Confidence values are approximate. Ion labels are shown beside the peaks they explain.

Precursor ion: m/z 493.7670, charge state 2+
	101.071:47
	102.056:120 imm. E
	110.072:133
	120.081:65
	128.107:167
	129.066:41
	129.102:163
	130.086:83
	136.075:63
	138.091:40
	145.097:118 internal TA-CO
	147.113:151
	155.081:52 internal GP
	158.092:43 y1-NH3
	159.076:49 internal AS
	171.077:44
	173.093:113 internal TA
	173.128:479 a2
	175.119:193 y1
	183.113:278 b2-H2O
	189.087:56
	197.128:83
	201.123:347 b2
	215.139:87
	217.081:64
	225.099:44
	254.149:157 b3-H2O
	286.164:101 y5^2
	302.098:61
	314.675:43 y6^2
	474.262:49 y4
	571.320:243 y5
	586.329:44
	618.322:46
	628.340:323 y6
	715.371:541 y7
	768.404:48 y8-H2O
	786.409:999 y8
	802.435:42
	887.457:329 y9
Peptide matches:
1. VTASGPGLER | very high
PTMs: none
Molecular formula: C41H71N13O15
Calculated mass: 985.5193 Da
Share of listed intensity explained: 75%
Bond coverage: 7 of 9
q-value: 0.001

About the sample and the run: Organism(s): Danio rerio. Sample details: material: larval heads. Digestion protease: trypsin. MS used: Q Exactive. Processing: isotope clusters collapsed and converted to charge 1; other peaks left as measured.